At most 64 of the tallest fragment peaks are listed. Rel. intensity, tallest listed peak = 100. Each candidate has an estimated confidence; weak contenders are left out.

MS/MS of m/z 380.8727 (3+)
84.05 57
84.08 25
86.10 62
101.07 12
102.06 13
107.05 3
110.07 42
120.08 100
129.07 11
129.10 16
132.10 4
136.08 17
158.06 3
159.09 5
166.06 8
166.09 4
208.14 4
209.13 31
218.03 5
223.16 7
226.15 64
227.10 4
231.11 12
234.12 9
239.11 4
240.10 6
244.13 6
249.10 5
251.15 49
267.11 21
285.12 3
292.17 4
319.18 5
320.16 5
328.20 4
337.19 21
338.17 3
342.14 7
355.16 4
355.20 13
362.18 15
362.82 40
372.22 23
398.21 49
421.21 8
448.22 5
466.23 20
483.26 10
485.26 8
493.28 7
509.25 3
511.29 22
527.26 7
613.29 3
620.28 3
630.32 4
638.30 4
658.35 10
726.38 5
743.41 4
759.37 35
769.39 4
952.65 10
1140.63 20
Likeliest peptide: KPEQFLHEL
ID confidence: near certain
Mass error: -1.1 ppm; Explained intensity: 69%; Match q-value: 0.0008; Source protein: Formin-1 (FMN1, Q68DA7); Protein's organism: Homo sapiens; Residues the ladder does not order: K1-P2, H7-E8
Fragment matches: imm F 120.08 | b2 226.15 | imm L/I 86.10 | imm E-H2O 84.05 | y3 398.21 | int LH 251.15 | imm H 110.07 | b2-NH3 209.13 | imm K-NH3 84.08 | y4 511.29 | b3-H2O 337.19 | int HE 267.11 | b4-NH3 466.23 | imm E 102.06 | b3 355.20 | imm Q 101.07 | y5 658.35 | b4 483.26 | int LH-CO 223.16 | y4-H2O 493.28 | int FLHE 527.26 | b6-NH3 726.38 | int HE-H2O 249.10 | b6 743.41 | y1 132.10 | int HE-CO 239.11 | int PEQ 355.16 | b5 630.32 | y6-NH3 769.39 | int PE 227.10 | b2-H2O 208.14 | b5-NH3 613.29 | b3-NH3 338.17

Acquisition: organism=Homo sapiens. Experimental condition: extract: MHC class I immunoprecipitated peptides. There was no protease digestion in this experiment. The data come from orbitrap.